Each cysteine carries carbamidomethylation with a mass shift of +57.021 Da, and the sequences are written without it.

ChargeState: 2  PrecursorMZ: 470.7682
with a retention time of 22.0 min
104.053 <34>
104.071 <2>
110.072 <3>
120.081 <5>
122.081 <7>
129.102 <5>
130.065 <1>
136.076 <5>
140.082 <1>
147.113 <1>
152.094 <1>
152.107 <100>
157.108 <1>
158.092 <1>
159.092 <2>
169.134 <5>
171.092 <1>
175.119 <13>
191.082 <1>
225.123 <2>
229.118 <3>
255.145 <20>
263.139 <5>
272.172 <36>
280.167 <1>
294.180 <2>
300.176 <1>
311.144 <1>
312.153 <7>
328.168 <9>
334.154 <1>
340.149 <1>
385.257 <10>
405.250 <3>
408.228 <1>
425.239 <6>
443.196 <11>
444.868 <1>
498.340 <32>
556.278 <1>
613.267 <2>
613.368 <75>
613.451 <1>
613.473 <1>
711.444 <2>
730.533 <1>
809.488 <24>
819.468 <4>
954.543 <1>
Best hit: MK(+68.03)DLIPR - 99%
Modifications: crotonylation on K2
Chemical formula: C42H73N11O11S
Calculated monoisotopic mass: 939.5212 Da
Matched intensity: 63%
Species: Escherichia coli
Neutral mass: 939.522 Da
Peaks accounted for: 104.053 (Imm-M), 157.108 (y(1)-H2O), 158.092 (y(1)-NH3), 175.119 (y(1)), 229.118 (internal DL), 255.145 (y(2)-NH3), 272.172 (y(2)), 300.176 (a(2)), 311.144 (b(2)-NH3), 312.153 (internal K(+68.03)D), 328.168 (b(2)), 385.257 (y(3)), 405.250 (y(6)++), 425.239 (internal K(+68.03)DL), 443.196 (b(3)), 498.340 (y(4)), 556.278 (b(4)), 613.368 (y(5)), 809.488 (y(6))

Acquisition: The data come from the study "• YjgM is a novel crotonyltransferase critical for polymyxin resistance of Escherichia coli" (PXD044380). The sample is from Escherichia coli. Conditions of this sample: material: whole-cell protein; genotype: wild type; extract: crotonyl-lysine peptide enrichment. The protein sample was treated with trypsin for digestion. The peptide ions were fragmented by HCD; the mass spectrometer was Q Exactive.